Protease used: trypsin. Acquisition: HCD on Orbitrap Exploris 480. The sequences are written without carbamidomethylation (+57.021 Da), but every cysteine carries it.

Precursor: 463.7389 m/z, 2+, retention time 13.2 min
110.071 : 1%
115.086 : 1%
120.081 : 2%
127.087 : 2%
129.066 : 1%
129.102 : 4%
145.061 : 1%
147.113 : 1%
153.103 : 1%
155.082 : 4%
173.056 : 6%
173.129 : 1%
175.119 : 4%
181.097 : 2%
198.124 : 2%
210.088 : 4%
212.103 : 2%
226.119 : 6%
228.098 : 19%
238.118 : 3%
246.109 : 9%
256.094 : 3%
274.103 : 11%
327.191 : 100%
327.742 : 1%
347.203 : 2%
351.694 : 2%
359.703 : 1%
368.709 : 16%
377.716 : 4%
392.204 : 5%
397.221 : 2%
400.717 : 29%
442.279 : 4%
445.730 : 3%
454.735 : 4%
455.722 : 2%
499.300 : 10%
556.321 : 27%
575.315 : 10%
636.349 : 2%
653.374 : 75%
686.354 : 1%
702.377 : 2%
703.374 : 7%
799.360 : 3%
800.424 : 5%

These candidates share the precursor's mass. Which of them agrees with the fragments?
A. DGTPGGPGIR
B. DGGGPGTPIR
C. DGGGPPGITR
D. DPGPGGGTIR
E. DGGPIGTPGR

The answer is A, DGTPGGPGIR.

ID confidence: 0.99
Ions assigned:
PG-CO internal: 127.087
a2: 145.061
PG internal: 155.082
b2: 173.056
y1: 175.119
PGG internal: 212.103
a3: 246.109
b3-H2O: 256.094
b3: 274.103
y7++: 327.191
y8-H2O++: 368.709
y8++: 377.716
y9-H2O++: 397.221
y4: 442.279
precursor-H2O++: 454.735
y5: 499.300
y6: 556.321
y7-NH3: 636.349
y7: 653.374